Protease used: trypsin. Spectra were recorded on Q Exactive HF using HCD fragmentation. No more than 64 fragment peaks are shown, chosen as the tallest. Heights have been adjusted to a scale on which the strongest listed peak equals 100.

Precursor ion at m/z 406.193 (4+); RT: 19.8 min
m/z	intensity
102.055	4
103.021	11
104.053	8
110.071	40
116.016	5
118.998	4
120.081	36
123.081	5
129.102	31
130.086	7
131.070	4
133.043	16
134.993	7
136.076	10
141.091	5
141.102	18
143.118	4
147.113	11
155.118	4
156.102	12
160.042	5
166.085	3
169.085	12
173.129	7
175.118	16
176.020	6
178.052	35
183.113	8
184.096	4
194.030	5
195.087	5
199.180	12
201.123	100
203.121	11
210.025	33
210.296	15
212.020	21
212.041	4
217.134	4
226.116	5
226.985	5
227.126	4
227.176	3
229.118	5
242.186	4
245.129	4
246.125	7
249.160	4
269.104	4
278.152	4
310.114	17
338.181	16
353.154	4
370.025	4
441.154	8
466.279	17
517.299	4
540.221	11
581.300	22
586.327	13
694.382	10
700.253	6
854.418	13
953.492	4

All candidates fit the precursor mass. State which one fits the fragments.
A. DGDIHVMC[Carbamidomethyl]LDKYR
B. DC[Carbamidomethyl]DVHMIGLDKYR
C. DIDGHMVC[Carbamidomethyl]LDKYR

Option C. Matches (b and y ions) = 6 for A, 5 for B and 8 for C.

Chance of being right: 99%
Annotated peaks: 201.123 a2 | 110.071 imm H | 581.300 y4 | 310.114 int DGH | 466.279 y3 | 338.181 y2 | 133.043 imm C(cam) | 175.118 y1 | 854.418 y6 | 136.076 imm Y | 694.382 y5 | 104.053 imm M | 441.154 int DGHM | 229.118 b2 | 953.492 y7